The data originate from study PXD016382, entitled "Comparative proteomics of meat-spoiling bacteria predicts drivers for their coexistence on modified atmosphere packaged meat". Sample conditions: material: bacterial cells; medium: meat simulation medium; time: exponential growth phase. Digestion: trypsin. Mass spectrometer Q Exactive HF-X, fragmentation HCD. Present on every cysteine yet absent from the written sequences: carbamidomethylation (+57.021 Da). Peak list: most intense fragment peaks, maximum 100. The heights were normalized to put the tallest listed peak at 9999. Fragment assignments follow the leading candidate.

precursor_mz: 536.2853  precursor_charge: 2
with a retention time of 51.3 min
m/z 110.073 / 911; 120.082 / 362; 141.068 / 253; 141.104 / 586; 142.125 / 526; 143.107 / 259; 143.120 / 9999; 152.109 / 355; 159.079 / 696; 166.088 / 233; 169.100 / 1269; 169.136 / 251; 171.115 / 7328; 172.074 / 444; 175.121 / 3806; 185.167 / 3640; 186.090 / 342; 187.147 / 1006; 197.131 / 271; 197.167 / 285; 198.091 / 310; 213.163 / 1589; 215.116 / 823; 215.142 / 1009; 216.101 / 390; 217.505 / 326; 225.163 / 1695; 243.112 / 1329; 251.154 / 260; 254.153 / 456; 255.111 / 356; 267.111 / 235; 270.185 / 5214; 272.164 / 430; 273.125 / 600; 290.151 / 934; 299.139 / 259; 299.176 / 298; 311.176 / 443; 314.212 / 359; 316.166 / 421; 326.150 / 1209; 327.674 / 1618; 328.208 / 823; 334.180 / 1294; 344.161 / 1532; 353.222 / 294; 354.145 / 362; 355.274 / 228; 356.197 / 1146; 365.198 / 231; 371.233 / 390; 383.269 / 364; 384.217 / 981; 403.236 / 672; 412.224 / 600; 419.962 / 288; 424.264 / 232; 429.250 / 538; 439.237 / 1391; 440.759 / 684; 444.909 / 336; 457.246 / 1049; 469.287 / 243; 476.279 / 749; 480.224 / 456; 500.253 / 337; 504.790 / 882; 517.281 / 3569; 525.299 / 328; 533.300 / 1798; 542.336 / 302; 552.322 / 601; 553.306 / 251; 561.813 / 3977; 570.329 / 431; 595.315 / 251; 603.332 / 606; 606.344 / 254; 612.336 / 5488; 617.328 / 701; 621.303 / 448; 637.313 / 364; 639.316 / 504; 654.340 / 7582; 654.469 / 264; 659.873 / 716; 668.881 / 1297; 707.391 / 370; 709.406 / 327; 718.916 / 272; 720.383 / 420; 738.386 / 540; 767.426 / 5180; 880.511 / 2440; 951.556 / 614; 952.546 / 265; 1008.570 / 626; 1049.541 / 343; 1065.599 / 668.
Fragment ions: H immonium (110.073), F immonium (120.082), y1 (166.088), b2 (267.111), a3 (326.150), y3 (334.180), b3 (354.145), b6-H2O (621.303), b6 (639.316), b7 (738.386)
Shortlist:
1. EHSATLVPAF 90%
Modified residues: none | Mass error: +15.3 ppm | Cleavages seen: 5 of 9 | From protein: Putative D-methionine-binding lipoprotein MetQ (BTBSAS_10049, A0A1D2LW49) | Protein's organism: Brochothrix thermosphacta | Stretches of unproven order: E1-H2, A4-L6, P8-A9